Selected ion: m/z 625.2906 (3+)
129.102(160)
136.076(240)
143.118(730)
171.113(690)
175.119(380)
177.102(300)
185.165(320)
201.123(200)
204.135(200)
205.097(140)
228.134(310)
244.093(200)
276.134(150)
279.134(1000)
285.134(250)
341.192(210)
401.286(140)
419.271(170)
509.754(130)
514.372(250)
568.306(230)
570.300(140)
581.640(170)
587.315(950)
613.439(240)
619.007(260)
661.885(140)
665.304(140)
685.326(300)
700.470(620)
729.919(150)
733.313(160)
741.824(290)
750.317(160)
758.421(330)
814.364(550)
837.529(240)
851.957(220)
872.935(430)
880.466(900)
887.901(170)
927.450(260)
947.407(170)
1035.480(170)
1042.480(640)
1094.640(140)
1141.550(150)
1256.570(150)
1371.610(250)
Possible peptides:
1. VAGFQDDVDIEDQTHGK	very high
PTMs: none; Monoisotopic mass: 1872.8490 Da; Error: +0.5 ppm; Intensity explained: 38%; Backbone bonds with an ion: 13 of 16; Source protein: Rab-like protein 6 (Rabl6, Q5U3K5); Residues: 450-466; Taxon: Mus musculus; Neutral mass: 1872.850 Da; Peptide ends: one end was not made by the enzyme; Order not fixed by the main ion series: F4-Q5, Q13-T14, G16-K17
Peak annotations:
129.102(160) y(1)-H2O
136.076(240) ?
143.118(730) a(2)
171.113(690) b(2)
175.119(380) ?
177.102(300) ?
185.165(320) ?
201.123(200) ?
204.135(200) y(2)
205.097(140) ?
228.134(310) b(3)
244.093(200) ?
276.134(150) AGF internal
279.134(1000) ?
285.134(250) ?
341.192(210) y(3)
401.286(140) ?
419.271(170) ?
509.754(130) ?
514.372(250) ?
568.306(230) ?
570.300(140) y(5)
581.640(170) ?
587.315(950) ?
613.439(240) ?
619.007(260) ?
661.885(140) ?
665.304(140) ?
685.326(300) y(6)
700.470(620) ?
729.919(150) ?
733.313(160) b(7)
741.824(290) y(13)-NH3²⁺
750.317(160) ?
758.421(330) ?
814.364(550) y(7)
837.529(240) ?
851.957(220) ?
872.935(430) ?
880.466(900) ?
887.901(170) y(16)²⁺
927.450(260) y(8)
947.407(170) b(9)
1035.480(170) ?
1042.480(640) y(9)
1094.640(140) ?
1141.550(150) y(10)
1256.570(150) y(11)
1371.610(250) y(12)

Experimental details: This one is from Mus musculus. Experimental condition: material: brain. Digestion was done with trypsin. Instrument for these spectra: Q Exactive.